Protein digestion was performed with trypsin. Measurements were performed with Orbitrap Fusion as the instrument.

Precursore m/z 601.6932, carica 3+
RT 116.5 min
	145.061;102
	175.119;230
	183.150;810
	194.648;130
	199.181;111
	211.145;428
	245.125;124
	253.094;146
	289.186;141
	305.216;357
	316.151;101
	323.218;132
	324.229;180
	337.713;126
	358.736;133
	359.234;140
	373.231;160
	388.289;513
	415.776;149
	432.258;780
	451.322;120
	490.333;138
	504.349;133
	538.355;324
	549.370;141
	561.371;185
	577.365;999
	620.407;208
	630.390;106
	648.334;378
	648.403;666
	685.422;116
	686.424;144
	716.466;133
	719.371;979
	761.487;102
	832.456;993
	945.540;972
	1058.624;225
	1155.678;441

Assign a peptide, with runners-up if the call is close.
SGK[TMTpro]APILIATDVASR
Chance of being right: 0.99

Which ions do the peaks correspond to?
145.061 (b2); 175.119 (y1); 183.150 (int PI-CO); 211.145 (int PI); 245.125 (y2-NH3); 289.186 (b3++); 305.216 (intact tag); 316.151 (int TDV); 324.229 (int PIL); 373.231 (b5++); 432.258 (y4); 490.333 (int GK[TMTpro]); 504.349 (int K[TMTpro]A); 549.370 (a3); 561.371 (int GK[TMTpro]A); 577.365 (b3); 620.407 (a4); 630.390 (b4-H2O); 648.334 (y6); 648.403 (b4); 719.371 (y7); 832.456 (y8); 945.540 (y9); 1058.624 (y10); 1155.678 (y11)

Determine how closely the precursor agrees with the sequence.
A theoretical m/z of 601.6935 puts the error at -0.5 ppm.

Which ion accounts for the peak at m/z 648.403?
mz=648.403; ion=b4; description=the first 4 residues (SGKA), charge 1+

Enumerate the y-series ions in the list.
y1, y4, y6, y7, y8, y9, y10 and y11.